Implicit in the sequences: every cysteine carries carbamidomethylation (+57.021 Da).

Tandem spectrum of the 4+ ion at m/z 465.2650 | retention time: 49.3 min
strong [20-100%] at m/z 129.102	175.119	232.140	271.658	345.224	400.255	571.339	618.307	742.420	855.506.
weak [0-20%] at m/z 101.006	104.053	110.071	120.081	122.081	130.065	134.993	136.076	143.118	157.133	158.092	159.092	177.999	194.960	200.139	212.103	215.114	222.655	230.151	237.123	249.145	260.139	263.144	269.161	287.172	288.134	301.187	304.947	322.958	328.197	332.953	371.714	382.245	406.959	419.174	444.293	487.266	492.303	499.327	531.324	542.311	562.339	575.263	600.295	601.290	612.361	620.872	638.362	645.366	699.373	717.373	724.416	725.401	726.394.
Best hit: AKTWMVGTKLPNSVLGR (prob. 0.98)
Mods: none; Matched intensity: 61%; Backbone bonds with an ion: 14 of 16; Organism: Homo sapiens; Neutral mass: 1857.031 Da; Order not fixed by the main ion series: A1-K2, G7-T8
Peak annotations: 104.053 [Imm-M]; 158.092 [y_1-NH3]; 159.092 [Imm-W]; 175.119 [y_1]; 200.139 [b_2]; 212.103 [internal PN]; 215.114 [y_2-NH3]; 230.151 [internal KT]; 232.140 [y_2]; 260.139 [internal TW-CO]; 269.161 [internal GTK-H2O]; 287.172 [internal GTK]; 288.134 [internal TW]; 301.187 [b_3]; 328.197 [y_3-NH3]; 345.224 [y_3]; 371.714 [y_7^2+]; 400.255 [internal GTKL]; 419.174 [internal TWM]; 444.293 [y_4]; 487.266 [b_4]; 492.303 [y_9^2+]; 531.324 [y_5]; 571.339 [y_11^2+]; 600.295 [b_5-H2O]; 612.361 [y_12-NH3^2+]; 618.307 [b_5]; 620.872 [y_12^2+]; 645.366 [y_6]; 717.373 [b_6]; 724.416 [y_7-H2O]; 742.420 [y_7]; 855.506 [y_8]

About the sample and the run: The analysed material came from Homo sapiens. Deep proteome mapping of normal healthy human ureter tissue. Whole-tissue protein extract was prefractionated by OFFGel isoelectric focusing into 12 fractions, each digested and analysed separately, and the resulting proteome was compared qualitatively with urine, urinary exosome, kidney, bladder and prostate databases. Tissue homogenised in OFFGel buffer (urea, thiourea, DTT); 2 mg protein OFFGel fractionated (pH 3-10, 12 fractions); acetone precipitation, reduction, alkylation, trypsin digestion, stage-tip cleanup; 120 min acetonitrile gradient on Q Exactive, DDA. Experimental condition: run type: fraction series; material: ureter tissue; clinical group: healthy; extract: whole tissue protein extract, OFFGel isoelectric focusing prefractionation, tryptic digest; method: Q Exactive, 120 min reversed-phase gradient, DDA; fraction: OFFGel fraction 3. The sample was digested using trypsin. Fragmentation method: HCD.